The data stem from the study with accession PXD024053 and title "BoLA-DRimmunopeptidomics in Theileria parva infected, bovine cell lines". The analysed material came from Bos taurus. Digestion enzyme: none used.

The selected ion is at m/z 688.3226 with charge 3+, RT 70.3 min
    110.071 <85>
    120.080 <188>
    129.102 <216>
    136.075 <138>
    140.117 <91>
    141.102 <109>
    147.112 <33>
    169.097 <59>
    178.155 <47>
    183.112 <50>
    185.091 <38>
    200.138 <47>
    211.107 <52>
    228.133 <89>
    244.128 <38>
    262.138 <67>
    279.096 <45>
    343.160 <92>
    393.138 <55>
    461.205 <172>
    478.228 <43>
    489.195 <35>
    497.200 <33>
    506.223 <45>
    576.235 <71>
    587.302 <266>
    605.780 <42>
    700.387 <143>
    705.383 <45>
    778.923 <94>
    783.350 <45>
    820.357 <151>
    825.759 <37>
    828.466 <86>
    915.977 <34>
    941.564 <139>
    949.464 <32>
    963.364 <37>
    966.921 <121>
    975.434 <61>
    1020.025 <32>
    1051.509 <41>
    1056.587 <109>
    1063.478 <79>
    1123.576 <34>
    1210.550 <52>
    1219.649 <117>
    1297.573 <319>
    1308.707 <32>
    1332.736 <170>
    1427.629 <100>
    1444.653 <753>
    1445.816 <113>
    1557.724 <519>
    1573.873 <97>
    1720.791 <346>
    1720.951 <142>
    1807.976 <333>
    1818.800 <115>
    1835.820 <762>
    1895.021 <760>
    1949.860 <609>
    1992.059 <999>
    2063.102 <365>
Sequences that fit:
  LNDYIFSFDKMLDDRGN, high
Elemental formula: C91H135N23O30S; Matched intensity: 50%; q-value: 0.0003; Species: Bos taurus; Neutral mass: 2061.946 Da; Order not shown by the fragments: D9-K10, M11-L12, D14-N17
Ions assigned:
| m/z | ion |
|---|---|
| 120.080 | immonium F |
| 136.075 | immonium Y |
| 200.138 | a2 |
| 211.107 | b2-NH3 |
| 228.133 | b2 |
| 244.128 | int DK |
| 279.096 | int DY |
| 343.160 | b3 |
| 393.138 | int NDY |
| 461.205 | y4 |
| 478.228 | a4 |
| 489.195 | b4-NH3 |
| 497.200 | int FSFD |
| 506.223 | b4 |
| 576.235 | y5 |
| 605.780 | y10²⁺ |
| 820.357 | y7 |
| 966.921 | y16-NH3²⁺ |
| 975.434 | y16²⁺ |
| 1063.478 | y9 |
| 1210.550 | y10 |
| 1297.573 | y11 |
| 1427.629 | y12-NH3 |
| 1444.653 | y12 |
| 1557.724 | y13 |
| 1720.791 | y14 |
| 1818.800 | y15-NH3 |
| 1835.820 | y15 |
| 1949.860 | y16 |
Probably mixed in: APSSFQLLYDLKLPVEDK/3 at m/z 688.37, with y1 147.112, b2 169.097, y2 262.138, y5 587.302, y6 700.387, y8 941.564, y9 1056.587, y10 1219.649, y11 1332.736, y12 1445.816, y13 1573.873, y14 1720.951, y15 1807.976, y17 1992.059